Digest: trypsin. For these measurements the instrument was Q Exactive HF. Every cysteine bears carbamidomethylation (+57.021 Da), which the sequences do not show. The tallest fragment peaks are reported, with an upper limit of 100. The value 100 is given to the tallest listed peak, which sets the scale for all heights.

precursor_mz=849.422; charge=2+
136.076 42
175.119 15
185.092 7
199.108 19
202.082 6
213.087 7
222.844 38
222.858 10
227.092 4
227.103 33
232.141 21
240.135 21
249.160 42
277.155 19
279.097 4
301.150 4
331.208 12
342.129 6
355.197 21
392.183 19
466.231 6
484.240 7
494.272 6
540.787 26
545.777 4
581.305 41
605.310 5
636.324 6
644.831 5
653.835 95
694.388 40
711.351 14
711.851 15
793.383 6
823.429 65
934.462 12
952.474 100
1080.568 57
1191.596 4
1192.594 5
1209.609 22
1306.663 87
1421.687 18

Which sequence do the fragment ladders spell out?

Precursor m/z 849.422, charge 2+, neutral mass 1696.829 Da.

We read the y series from the C-terminus, starting from water plus a proton (19.018):
y1 175.119: +156.101 = R
y2 232.141: +57.022 = G
y3 331.208: +99.067 = V
y4 494.272: +163.064 = Y
y5 581.305: +87.033 = S
y6 694.388: +113.083 = L/I
y7 823.429: +129.041 = E
y8 952.474: +129.045 = E
y9 1080.568: +128.094 = K
y10 1209.609: +129.041 = E
y11 1306.663: +97.054 = P
y12 1421.687: +115.024 = D
Delta mass, final y ion to intact peptide (MH+): 276.15 = tentatively L/I + Y, order unknown

Beginning at a proton (1.007), read the b ions from the N-terminus:
b2 277.155: +276.148 = tentatively L/I + Y, order unknown
b3 392.183: +115.028 = D

Sequence with mass gaps: [gap 276.148]DPEKEELSYVGR. Mass does not tell L from I, so L stands for either.

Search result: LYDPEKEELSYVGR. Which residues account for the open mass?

276.148: LY, 276.147 by calculation
The peptide's calculated mass is 1696.831 Da.

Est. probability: 99%
What each peak is:
136.08,imm Y
175.12,y1+
185.09,int DP-CO
199.11,int PE-CO
213.09,int DP
227.10,int PE
232.14,y2+
249.16,a2+
277.16,b2+
279.10,int YD
331.21,y3+
342.13,int DPE
355.20,int PEK
392.18,b3+
484.24,int PEKE
494.27,y4+
540.79,y9++
581.31,y5+
605.31,y10++
644.83,y11-H2O++
653.84,y11++
694.39,y6+
711.35,y12++
711.85,y12++ isotope
823.43,y7+
934.46,y8-H2O+
952.47,y8+
1080.57,y9+
1191.60,y10-H2O+
1192.59,y10-NH3+
1209.61,y10+
1306.66,y11+
1421.69,y12+